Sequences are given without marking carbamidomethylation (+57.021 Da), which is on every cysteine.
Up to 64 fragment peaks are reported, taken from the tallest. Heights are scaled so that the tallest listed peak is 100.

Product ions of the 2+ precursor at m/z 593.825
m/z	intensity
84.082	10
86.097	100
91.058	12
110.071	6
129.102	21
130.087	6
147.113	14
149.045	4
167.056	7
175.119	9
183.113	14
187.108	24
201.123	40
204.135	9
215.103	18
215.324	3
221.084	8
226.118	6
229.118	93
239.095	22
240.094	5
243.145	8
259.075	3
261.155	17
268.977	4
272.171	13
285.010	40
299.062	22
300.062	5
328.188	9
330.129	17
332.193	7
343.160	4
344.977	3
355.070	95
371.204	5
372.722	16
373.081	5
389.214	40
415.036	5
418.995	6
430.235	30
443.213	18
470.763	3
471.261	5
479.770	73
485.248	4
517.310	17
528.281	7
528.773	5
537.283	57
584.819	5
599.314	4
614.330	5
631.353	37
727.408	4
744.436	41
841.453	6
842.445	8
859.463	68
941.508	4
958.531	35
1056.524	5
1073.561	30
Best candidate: IDVDLNKGAGGK (confident)
Molecular formula: C50H87N15O18; Theoretical neutral mass: 1185.6354 Da; Share of listed intensity explained: 75%; Taxon: Frankia alni; Observed mass: 1185.635 Da; Order not fixed by the main ion series: none
Fragment ions: 147.113 -> y1; 204.135 -> y2; 261.155 -> y3; 332.193 -> y4; 389.214 -> y5; 517.310 -> y6; 631.353 -> y7; 744.436 -> y8; 372.722 -> y8^2+; 859.463 -> y9; 430.235 -> y9^2+; 958.531 -> y10; 479.770 -> y10^2+; 1073.561 -> y11; 537.283 -> y11^2+; 229.118 -> b2; 328.188 -> b3; 443.213 -> b4; 129.102 -> y1-H2O; 130.087 -> y1-NH3; 187.108 -> y2-NH3; 243.145 -> y3-H2O; 614.330 -> y7-NH3; 727.408 -> y8-NH3; 841.453 -> y9-H2O; 842.445 -> y9-NH3; 941.508 -> y10-NH3; 470.763 -> y10-H2O^2+; 471.261 -> y10-NH3^2+; 1056.524 -> y11-NH3; 528.281 -> y11-H2O^2+; 528.773 -> y11-NH3^2+; 201.123 -> a2; 584.819 -> precursor-H2O^2+; 215.103 -> DV internal; 330.129 -> DVD internal; 343.160 -> DLN internal; 371.204 -> NKGA internal; 84.082 -> imm. K-NH3; 86.097 -> imm. L/I

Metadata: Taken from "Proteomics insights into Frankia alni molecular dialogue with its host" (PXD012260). Species: Frankia alni ACN14a. Proteomic profiling of the nitrogen-fixing actinobacterium Frankia alni ACN14a to define proteins involved in its molecular dialogue with its actinorhizal plant host. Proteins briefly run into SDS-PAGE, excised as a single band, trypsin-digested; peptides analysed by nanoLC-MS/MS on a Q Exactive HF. The sample: strain: ACN14a. Enzyme used for proteolysis: trypsin.